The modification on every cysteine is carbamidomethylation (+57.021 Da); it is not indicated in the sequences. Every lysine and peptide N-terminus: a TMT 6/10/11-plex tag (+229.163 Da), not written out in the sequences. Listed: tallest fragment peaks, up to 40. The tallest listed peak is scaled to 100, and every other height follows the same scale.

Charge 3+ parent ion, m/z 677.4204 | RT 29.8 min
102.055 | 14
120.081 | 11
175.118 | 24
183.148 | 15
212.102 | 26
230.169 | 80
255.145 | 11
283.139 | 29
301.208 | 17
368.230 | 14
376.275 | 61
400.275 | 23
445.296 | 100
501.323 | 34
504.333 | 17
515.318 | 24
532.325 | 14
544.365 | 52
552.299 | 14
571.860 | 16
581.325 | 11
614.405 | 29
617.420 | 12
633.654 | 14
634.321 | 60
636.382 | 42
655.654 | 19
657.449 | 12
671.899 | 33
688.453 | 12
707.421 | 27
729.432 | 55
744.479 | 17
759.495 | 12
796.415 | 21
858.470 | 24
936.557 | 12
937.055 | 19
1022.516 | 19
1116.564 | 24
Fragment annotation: 102.055 immonium E | 230.169 tag ion | 301.208 b1 | 376.275 y1 | 504.333 y2 | 515.318 b5++ | 571.860 b6++ | 617.420 y3 | 636.382 b7++ | 671.899 b8++ | 688.453 y4 | 707.421 b9++ | 729.432 internal KLEE | 759.495 y5
Rank 1: AKLEELEAALQK (very strong)
Theoretical neutral mass: 2029.2392 Da; Precursor error: +0.1 ppm; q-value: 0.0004; Neutral mass: 2029.239 Da; Residues whose order the peaks leave open: K2-E5

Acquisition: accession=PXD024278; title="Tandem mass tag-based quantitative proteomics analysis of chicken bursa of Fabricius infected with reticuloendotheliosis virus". Sample origin: Gallus gallus. The sample: strain: specific-pathogen-free chicken; material: bursa of Fabricius; fraction: 5. Enzyme used for proteolysis: trypsin. Fragmentation: HCD; instrument: Q Exactive Plus.